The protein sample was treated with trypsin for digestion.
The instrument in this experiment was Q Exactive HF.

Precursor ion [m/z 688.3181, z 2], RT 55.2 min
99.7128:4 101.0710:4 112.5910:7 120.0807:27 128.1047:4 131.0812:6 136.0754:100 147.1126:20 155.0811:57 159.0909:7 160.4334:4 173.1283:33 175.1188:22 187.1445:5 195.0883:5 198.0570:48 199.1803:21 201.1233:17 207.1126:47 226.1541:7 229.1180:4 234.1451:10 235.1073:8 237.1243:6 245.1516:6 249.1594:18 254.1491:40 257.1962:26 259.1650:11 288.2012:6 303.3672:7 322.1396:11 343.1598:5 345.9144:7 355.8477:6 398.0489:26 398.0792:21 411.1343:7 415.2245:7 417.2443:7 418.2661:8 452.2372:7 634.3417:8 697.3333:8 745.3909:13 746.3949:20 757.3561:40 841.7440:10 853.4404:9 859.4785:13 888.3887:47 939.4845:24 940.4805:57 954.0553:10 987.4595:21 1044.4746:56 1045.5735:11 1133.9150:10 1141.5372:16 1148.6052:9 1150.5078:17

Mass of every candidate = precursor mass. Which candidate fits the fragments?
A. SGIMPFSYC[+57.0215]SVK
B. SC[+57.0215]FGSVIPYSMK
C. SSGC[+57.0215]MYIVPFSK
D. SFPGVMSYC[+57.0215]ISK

D fits best. In terms of matched b and y ions, the counts are 2 for A, 1 for B, 2 for C and 8 for D.

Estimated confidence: 90%
Peak labels:
ion	m/z
immonium F	120.0807
immonium Y	136.0754
y1	147.1126
a2	207.1126
y2	234.1451
b2	235.1073
int(PGV)	254.1491
int(SYC[+57.0215])	411.1343
y6	757.3561
y7	888.3887
y8	987.4595
y9	1044.4746
y10	1141.5372